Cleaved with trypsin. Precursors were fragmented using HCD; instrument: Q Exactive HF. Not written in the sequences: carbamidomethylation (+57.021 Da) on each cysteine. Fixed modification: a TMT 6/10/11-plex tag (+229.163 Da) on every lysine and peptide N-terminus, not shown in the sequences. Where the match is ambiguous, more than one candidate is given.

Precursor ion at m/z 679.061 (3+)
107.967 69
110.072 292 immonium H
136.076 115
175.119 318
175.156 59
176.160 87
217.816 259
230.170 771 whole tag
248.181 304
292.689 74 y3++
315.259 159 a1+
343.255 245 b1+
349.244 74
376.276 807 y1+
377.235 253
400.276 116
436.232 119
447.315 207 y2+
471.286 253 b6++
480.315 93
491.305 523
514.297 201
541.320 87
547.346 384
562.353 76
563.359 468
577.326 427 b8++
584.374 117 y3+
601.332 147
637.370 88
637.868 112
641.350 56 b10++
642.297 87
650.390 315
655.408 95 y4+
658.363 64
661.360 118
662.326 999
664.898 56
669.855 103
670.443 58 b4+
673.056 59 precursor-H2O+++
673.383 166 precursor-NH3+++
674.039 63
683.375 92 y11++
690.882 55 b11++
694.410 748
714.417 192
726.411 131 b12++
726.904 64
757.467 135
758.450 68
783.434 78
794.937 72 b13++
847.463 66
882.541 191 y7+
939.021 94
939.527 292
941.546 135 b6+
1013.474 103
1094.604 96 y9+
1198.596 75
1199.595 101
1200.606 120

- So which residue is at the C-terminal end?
  K, that is, lysine.

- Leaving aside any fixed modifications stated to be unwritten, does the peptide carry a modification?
  No modification to report.

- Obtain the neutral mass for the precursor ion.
  2034.161 Da = 3 × (m/z − 1.00728).

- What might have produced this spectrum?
  ILVDRDPDGAVAHAK (confident)

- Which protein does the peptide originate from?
  DNA polymerase delta catalytic subunit (Pold1, O54747), residues 847 to 861.

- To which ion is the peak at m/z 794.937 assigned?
  m/z 794.937 is assigned as b13++, that is, the first 13 residues (ILVDRDPDGAVAH), charge 2+.